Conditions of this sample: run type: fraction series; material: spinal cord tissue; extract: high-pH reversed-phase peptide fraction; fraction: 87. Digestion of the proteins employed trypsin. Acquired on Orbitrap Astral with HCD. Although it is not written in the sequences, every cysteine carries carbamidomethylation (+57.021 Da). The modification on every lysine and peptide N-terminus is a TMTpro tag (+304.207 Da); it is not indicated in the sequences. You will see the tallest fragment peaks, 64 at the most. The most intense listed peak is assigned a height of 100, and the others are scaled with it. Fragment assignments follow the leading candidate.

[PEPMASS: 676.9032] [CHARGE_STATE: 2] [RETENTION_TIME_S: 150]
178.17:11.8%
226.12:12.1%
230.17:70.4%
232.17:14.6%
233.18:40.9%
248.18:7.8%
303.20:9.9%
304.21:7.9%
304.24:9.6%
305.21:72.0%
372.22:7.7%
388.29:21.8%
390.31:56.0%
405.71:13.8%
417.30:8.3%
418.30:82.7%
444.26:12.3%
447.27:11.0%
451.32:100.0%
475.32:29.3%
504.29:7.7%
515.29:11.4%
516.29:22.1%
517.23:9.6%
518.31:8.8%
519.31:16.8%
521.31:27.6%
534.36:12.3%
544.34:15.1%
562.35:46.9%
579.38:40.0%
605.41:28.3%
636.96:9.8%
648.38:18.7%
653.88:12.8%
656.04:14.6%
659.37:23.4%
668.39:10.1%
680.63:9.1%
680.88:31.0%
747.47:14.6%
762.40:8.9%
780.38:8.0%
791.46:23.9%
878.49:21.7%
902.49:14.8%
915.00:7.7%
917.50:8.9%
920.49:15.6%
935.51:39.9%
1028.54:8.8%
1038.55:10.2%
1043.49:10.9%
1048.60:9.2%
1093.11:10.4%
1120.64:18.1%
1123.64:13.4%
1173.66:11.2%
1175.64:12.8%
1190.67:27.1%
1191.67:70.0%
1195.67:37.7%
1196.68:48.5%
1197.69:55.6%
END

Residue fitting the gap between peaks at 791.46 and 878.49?
They sit 87.03 apart, and that matches serine (S) (residue mass 87.03).

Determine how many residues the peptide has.
Its length is 7 residues.

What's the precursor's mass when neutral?
Subtract 1.00728 from the m/z and multiply the result by 2: 1351.792 Da.

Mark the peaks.
451.32 is y1 +K | 579.38 is y2 +Q | 791.46 is y4 +DP | 878.49 is y5 +S | 935.51 is y6 +G | 418.30 is b1 +L | 475.32 is b2 +G | 562.35 is b3 +S | 902.49 is b6 +DPQ | 917.50 is y6-H2O | 544.34 is b3-H2O | 659.37 is b4-H2O | 390.31 is a1 | 534.36 is a3 | 668.39 is parent-NH3^2+ | 305.21 is tag ion

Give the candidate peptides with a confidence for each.
LGSDPQK (prob. 0.90) / LGSPDQK (prob. 0.05)

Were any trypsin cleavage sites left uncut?
No.

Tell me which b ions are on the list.
b1, b2, b3 and b6.

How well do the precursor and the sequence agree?
We calculate m/z 676.9051, so the error is -2.8 ppm.